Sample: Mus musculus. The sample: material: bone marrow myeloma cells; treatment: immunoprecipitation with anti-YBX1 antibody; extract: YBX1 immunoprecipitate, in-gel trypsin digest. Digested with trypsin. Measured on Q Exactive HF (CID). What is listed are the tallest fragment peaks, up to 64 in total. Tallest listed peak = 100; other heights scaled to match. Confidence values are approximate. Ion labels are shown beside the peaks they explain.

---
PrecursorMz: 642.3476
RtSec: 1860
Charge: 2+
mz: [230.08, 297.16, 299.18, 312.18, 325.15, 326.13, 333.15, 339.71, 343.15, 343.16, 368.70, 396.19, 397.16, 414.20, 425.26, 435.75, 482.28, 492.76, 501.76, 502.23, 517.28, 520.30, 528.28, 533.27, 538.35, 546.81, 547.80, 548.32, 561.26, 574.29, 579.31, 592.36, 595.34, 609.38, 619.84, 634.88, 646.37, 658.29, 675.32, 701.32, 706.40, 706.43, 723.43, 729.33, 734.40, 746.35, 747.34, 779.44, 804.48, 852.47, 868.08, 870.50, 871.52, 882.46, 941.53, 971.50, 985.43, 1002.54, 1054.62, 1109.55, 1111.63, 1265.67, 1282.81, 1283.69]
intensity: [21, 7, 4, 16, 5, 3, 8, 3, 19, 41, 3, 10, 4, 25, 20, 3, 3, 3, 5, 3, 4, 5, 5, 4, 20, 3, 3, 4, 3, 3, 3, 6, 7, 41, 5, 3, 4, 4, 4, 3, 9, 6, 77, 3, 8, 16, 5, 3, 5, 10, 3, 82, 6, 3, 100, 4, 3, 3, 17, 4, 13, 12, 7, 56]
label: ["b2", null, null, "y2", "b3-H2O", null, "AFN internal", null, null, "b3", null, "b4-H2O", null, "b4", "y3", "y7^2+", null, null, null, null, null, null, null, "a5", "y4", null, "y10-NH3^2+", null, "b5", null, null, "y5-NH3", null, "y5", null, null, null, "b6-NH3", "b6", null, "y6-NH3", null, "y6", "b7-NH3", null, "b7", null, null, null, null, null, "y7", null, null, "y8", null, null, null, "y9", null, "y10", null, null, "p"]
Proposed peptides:
- D(+57.02)GLAFNALIHR, probability 0.45
- (+57.02)-DGLAFNALIHR, probability 0.40
Precursor neutral mass: 1282.681 Da